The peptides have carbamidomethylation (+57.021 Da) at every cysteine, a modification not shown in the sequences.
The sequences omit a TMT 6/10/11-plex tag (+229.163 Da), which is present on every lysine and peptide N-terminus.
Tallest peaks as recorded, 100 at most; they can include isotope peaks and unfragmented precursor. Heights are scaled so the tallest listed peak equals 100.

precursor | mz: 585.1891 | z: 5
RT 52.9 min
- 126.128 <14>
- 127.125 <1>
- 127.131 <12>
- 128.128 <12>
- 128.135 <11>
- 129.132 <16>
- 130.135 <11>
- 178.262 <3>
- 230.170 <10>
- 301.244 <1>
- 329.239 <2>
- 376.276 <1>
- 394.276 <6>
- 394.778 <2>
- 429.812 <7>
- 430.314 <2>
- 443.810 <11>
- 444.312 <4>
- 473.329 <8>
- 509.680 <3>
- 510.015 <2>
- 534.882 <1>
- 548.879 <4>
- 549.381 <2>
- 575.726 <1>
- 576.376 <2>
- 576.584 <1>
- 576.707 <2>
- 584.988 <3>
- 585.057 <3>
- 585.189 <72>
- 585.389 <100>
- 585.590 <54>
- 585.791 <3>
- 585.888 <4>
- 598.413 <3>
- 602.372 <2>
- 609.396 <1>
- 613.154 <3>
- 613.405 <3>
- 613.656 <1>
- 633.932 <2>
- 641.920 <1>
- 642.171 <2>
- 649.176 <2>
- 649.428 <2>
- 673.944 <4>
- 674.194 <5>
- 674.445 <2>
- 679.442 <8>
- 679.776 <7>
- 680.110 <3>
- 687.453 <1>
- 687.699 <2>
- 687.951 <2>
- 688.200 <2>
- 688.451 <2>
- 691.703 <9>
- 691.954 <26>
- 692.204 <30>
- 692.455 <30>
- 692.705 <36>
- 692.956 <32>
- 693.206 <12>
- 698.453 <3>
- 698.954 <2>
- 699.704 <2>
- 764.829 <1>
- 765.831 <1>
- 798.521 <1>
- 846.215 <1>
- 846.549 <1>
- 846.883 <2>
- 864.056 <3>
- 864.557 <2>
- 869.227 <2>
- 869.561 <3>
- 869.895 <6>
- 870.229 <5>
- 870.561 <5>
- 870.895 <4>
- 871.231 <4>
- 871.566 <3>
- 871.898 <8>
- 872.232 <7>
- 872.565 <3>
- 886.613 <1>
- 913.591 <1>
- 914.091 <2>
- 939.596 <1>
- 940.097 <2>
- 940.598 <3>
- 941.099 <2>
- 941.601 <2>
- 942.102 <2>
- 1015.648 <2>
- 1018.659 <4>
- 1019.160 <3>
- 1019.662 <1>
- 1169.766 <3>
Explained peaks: 126.128 (tag reporter); 127.125 (tag reporter); 127.131 (tag reporter); 128.128 (tag reporter); 128.135 (tag reporter); 129.132 (tag reporter); 130.135 (tag reporter); 230.170 (cleaved tag); 301.244 (a1); 329.239 (b1); 376.276 (y1); 394.276 (b3^2); 394.778 (b3^2 M+1); 443.810 (b4^2); 444.312 (b4^2 M+1); 473.329 (y2); 509.680 (y7^3); 510.015 (y7^3 M+1); 548.879 (b6^2); 549.381 (b6^2 M+1); 576.376 (y9^3); 576.707 (y9^3 M+1); 585.189 (precursor^5); 585.389 (precursor^5 M+1); 585.590 (precursor^5 M+2); 585.791 (precursor^5 M+3); 598.413 (b7^2); 602.372 (y3); 609.396 (y10^3); 633.932 (b8^2); 679.442 (y12^3); 679.776 (y12^3 M+1); 680.110 (y12^3 M+2); 698.453 (b9^2); 698.954 (b9^2 M+1); 864.056 (y9^2); 864.557 (y9^2 M+1); 886.613 (b4); 913.591 (y10^2); 914.091 (y10^2 M+1); 1018.659 (y12^2); 1019.160 (y12^2 M+1); 1019.662 (y12^2 M+2); 1169.766 (y6)
Potential peptides:
* VTKVPLVAEKPLKEPK [0.99]
Theoretical neutral mass: 2920.9067 Da | Precursor mass error: +0.8 ppm | Bond coverage: 11 of 15 | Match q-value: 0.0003 | Source protein: Glycine--tRNA ligase (Gars1, A0A9J7JZ26) | Location: 471-486 | Measured neutral mass: 2920.909 Da | Residues whose order the peaks leave open: T2-K3, P5-L6, P11-K13

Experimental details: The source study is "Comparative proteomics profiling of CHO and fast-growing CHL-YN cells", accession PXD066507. Organism(s): Cricetulus griseus. RIPA lysis, DTT/iodoacetamide, SP3 cleanup, on-bead trypsin digestion, TMT10plex labelling, pooling, basic reversed-phase fractionation into 24 fractions; nanoLC C18 90 min gradient, Orbitrap Fusion Lumos, data-dependent top-15 HCD MS2. Protein digestion was performed with trypsin. Acquisition: HCD on Orbitrap Fusion Lumos.